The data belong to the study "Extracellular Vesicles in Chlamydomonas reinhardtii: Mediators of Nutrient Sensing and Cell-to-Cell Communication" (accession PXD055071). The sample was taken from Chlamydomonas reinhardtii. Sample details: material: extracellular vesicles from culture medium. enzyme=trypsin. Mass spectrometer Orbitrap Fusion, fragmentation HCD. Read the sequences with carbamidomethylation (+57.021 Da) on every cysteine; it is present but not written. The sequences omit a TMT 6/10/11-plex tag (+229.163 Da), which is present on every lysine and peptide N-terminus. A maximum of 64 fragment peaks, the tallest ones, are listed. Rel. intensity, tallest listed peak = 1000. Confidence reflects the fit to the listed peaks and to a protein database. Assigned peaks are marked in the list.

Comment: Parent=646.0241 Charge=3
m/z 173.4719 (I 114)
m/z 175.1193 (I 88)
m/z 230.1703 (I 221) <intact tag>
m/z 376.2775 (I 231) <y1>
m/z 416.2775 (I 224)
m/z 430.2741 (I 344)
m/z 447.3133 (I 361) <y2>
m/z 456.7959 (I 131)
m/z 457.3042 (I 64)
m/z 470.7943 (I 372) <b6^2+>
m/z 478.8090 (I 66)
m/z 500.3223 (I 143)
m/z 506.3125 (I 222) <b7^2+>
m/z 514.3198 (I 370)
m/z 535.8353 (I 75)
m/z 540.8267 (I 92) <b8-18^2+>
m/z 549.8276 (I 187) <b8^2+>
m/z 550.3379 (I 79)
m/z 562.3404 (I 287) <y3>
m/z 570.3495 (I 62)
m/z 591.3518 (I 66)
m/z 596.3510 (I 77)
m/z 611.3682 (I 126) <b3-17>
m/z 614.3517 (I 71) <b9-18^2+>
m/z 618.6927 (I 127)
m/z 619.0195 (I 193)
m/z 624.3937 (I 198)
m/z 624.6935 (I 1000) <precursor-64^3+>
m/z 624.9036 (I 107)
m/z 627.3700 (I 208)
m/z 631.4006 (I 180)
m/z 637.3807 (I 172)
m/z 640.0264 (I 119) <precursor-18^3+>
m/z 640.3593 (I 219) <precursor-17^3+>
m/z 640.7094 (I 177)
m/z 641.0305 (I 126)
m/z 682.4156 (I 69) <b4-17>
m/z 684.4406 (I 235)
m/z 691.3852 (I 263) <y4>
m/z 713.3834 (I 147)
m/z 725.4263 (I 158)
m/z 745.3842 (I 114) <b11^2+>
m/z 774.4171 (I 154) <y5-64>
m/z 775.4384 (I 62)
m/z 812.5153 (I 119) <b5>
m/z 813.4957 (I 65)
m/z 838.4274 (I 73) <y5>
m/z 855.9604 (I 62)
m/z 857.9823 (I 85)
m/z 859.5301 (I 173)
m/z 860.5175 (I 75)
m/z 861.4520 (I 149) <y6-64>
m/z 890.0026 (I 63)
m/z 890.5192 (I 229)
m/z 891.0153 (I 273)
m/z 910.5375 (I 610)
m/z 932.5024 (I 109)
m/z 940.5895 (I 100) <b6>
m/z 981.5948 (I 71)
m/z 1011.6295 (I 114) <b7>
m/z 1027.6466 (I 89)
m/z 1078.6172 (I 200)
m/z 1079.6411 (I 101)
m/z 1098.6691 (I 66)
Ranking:
* RLEALQASM(ox)EDAK - very high, 99%
Modified residues: oxidation on M9
Calculated monoisotopic mass: 1935.0501 Da
Precursor mass error: +0.2 ppm
Matched intensity: 43%